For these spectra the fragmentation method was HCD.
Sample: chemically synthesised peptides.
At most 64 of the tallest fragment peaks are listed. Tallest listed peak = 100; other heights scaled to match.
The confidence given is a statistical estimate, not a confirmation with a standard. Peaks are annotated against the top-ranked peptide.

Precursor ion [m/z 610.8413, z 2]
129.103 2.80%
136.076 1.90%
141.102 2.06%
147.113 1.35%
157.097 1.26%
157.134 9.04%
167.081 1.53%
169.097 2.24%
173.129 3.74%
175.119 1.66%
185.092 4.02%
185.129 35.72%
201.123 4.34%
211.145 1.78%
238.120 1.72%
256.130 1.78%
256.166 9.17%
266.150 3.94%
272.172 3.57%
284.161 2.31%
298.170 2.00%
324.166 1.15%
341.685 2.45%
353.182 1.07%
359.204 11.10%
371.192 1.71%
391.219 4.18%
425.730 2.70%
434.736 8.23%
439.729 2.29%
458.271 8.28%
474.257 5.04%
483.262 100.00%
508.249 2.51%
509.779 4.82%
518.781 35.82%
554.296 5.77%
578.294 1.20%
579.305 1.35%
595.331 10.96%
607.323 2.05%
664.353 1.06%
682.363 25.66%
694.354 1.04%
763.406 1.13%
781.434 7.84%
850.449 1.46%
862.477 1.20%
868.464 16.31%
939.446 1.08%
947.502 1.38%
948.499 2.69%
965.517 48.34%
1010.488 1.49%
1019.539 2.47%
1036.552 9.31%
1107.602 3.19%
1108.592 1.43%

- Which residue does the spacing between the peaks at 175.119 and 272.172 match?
  gap=97.053; residue=proline (P); residue mass=97.053

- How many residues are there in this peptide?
  It contains 12 residues.

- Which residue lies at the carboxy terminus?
  That is arginine (R).

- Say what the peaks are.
  y1 +R at 175.119 | y2 +P at 272.172 | y3 +S at 359.204 | y4 +V at 458.271 | y5 +H at 595.331 | y6 +S at 682.363 | y6++ at 341.685 | y7 +V at 781.434 | y7++ at 391.219 | y8 +S at 868.464 | y8++ at 434.736 | y9 +P at 965.517 | y9++ at 483.262 | y10 +A at 1036.552 | y10++ at 518.781 | y11++ +A at 554.296 | b2 +LA at 185.129 | b3 +A at 256.166 | b8 at 763.406 | b9 +V at 862.477 | y6-H2O at 664.353 | y8-H2O at 850.449 | y8-H2O++ at 425.730 | y9-H2O at 947.502 | y9-NH3 at 948.499 | y9-H2O++ at 474.257 | y10-H2O++ at 509.779 | a2 at 157.134 | internal AP-CO at 141.102 | internal PS-CO at 157.097 | internal PS-H2O at 167.081 | internal AP at 169.097 | internal PS at 185.092 | internal APS-H2O at 238.120 | internal APS at 256.130 | internal PSV-H2O at 266.150 | internal PSV at 284.161 | internal VSH at 324.166 | internal PSVS at 371.192 | internal PSVSH at 508.249 | internal PSVSHV at 607.323

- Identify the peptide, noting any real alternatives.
    LAAPSVSHVSPR (prob. 0.99)

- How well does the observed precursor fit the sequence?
  The m/z should be 610.8409 in theory, so the error is +0.6 ppm.

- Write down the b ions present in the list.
  b2, b3, b8 and b9.

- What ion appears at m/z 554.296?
  The peak at m/z 554.296 belongs to y11++, i.e. the last 11 residues (AAPSVSHVSPR), charge 2+.